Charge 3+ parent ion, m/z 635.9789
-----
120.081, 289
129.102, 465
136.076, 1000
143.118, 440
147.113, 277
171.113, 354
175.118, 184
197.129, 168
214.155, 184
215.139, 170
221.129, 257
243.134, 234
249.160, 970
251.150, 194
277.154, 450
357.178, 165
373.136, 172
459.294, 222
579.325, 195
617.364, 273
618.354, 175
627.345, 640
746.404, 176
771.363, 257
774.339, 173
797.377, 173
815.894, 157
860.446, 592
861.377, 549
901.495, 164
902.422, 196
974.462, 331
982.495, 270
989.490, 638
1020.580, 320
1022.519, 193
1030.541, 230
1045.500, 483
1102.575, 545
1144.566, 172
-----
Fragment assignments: y1 at 147.11, y6 at 774.34, y7 at 861.38, y8 at 974.46, y9 at 1045.50, y10 at 1144.57, b2 at 277.15, y1-H2O at 129.10, y7-CH4SO at 797.38, a2 at 249.16, int LDQ at 357.18, int DQE at 373.14, Imm-Y at 136.08
Putative peptide: LYLDQEVALSEDM[+15.9949]VHK [90%]
Mass error: -2.2 ppm
Explained intensity: 41%
Backbone bonds with an ion: 7 of 15
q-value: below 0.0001
Neutral mass: 1904.915 Da
Residues whose order the peaks leave open: L1-Y2, L3-E6, E11-H15
Probably mixed in: AVLENELESIR [z=2] - b2 at 171.11, y1 at 175.12, y5 at 617.36, y6 at 746.40, y7 at 860.45, y8 at 989.49, y9 at 1102.58

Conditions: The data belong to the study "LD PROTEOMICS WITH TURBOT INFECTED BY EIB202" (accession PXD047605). The sample originates from Scophthalmus maximus. The sample: material: liver lipid droplets; time: 48 hours post-injection; treatment: PBS injection (control). Proteolysis: trypsin. These are HCD spectra acquired on Q Exactive HF.